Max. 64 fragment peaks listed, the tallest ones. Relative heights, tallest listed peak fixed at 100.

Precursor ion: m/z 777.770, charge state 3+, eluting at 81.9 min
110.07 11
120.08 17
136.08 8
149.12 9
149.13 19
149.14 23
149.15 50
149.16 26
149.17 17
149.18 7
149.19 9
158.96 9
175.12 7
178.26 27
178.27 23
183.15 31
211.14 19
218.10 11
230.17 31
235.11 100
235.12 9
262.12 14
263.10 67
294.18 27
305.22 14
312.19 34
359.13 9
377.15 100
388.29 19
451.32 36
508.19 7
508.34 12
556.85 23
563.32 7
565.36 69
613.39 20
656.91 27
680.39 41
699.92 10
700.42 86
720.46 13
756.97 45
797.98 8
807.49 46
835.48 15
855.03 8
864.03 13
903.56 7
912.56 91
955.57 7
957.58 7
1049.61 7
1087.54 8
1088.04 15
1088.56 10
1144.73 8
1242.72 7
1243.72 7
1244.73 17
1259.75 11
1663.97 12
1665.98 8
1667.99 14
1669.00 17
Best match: DFNMPLTISSLK[TMTpro]DGGK[TMTpro] (99%)
Share of listed intensity explained: 66%; Backbone bonds with an ion: 14 of 15; Organism: Mus musculus; Measured neutral mass: 2330.288 Da; Residues the ladder does not order: D1-F2
Ion assignments: {"120.08": "imm(F)", "183.15": "internal PL-CO", "211.14": "internal PL", "235.11": "a2", "262.12": "internal FN", "263.10": "b2", "294.18": "internal PLT-H2O", "305.22": "intact tag", "312.19": "internal PLT", "359.13": "b3-H2O", "377.15": "b3", "451.32": "y1", "508.19": "b4", "508.34": "y2", "556.85": "y5^2", "565.36": "y3", "613.39": "y6^2", "656.91": "y7^2", "680.39": "y4", "700.42": "y8^2", "720.46": "internal SSLK[TMTpro]", "756.97": "y9^2", "807.49": "y10^2", "855.03": "y11-H2O^2", "864.03": "y11^2", "903.56": "y12-H2O^2", "912.56": "y12^2"}

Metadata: The sample analysed here came from Mus musculus. The sample: material: heart. The sample was digested using trypsin. Tandem mass spectra were obtained on Orbitrap Fusion Lumos by means of HCD fragmentation.